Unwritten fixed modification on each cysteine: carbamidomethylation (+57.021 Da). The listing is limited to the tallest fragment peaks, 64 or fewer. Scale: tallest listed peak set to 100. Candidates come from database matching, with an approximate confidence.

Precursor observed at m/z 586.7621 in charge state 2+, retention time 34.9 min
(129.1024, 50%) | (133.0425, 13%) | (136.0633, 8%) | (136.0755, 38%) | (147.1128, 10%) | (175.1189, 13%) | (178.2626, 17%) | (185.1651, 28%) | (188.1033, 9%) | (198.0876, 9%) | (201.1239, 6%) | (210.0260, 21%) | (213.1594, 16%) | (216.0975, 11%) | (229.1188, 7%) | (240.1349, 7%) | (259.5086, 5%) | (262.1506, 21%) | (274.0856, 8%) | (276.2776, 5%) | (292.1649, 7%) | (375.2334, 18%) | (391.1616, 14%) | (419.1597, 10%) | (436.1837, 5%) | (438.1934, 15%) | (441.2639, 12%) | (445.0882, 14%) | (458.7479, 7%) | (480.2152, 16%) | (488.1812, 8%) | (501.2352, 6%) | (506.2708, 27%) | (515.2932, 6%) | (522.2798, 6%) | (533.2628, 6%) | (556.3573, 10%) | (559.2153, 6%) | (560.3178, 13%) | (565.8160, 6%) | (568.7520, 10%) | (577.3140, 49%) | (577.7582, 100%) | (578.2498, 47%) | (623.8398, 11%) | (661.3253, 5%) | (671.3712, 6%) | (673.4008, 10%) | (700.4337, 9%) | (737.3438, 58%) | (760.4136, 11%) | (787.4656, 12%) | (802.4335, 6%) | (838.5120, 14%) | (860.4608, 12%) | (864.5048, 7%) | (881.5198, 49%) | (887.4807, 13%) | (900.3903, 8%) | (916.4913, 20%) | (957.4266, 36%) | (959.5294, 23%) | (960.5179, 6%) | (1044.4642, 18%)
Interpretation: QSGYCAMISR [0.99]
Mods: only the fixed ones
Elemental formula: C47H77N15O16S2
Mass error: -1.5 ppm
Bond coverage: 9 of 9
Protein: Complex I intermediate-associated protein 30, mitochondrial (Ndufaf1, Q9CWX2)
Residues: 180-189
Taxon: Mus musculus
Neutral mass: 1171.510 Da
Labelled peaks: 175.1189 is y1; 262.1506 is y2; 375.2334 is y3; 506.2708 is y4; 577.3140 is y5; 737.3438 is y6; 900.3903 is y7; 957.4266 is y8; 1044.4642 is y9; 216.0975 is b2; 436.1837 is b4; 198.0876 is b2-H2O; 419.1597 is b4-NH3; 188.1033 is a2; 577.7582 is parent-H2O++; 578.2498 is parent-NH3++; 201.1239 is IS internal; 133.0425 is Imm-C(cam); 136.0755 is Imm-Y

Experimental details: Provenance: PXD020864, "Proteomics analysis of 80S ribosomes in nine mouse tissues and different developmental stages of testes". Origin (species): Mus musculus. Experimental condition: material: kidney; time: adult; extract: 80S ribosome (monosome) proteins. The digesting enzyme was trypsin. Instrument = Orbitrap Fusion Lumos; fragmentation = HCD.